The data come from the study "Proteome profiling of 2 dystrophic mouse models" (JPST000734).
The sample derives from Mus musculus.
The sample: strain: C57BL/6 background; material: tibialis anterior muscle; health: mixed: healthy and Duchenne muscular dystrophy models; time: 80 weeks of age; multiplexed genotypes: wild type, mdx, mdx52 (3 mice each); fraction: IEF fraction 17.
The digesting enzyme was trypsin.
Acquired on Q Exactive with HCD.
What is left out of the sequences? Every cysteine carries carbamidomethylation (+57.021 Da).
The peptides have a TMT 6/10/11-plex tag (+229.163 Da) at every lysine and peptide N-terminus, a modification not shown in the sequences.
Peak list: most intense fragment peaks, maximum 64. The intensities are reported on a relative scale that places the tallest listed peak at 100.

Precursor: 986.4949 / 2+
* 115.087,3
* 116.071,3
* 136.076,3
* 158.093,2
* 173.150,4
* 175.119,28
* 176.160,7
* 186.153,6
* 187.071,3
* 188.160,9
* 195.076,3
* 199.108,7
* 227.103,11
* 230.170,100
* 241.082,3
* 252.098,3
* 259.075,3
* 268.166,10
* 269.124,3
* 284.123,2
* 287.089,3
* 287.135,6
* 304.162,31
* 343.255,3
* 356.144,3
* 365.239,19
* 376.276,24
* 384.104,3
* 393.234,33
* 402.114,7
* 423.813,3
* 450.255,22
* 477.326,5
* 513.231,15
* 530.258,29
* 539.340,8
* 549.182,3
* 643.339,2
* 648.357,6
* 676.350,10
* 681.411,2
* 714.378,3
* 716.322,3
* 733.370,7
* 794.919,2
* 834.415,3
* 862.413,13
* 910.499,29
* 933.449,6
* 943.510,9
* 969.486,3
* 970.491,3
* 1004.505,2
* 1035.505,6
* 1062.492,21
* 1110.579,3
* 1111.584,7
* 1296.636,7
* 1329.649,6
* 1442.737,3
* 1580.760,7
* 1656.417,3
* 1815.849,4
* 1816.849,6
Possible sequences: {"YGPEGEAEPVAIPEER": 0.99}
PTMs: only the fixed ones; Precursor error: -1.8 ppm; Stretches of unproven order: P3-E4, P9-V10, P13-E14
Identified fragments: cleaved tag (230.17), b1 (393.23), y2 (304.16), y4 (530.26), y8 (910.50), y1 (175.12), b2 (450.26), b8 (1062.49), a1 (365.24), y4-NH3 (513.23), b6 (862.41), internal PE (227.10), b4 (676.35), internal PVA (268.17), internal PE-CO (199.11), b5 (733.37), y12 (1296.64), b11 (1329.65), a4 (648.36), y2-NH3 (287.14), b7 (933.45), a6 (834.42), y6 (714.38), internal PEE (356.14), internal EG (187.07), b12 (1442.74), y10 (1110.58), immonium Y (136.08), internal GPE (284.12), y5 (643.34), y1-NH3 (158.09)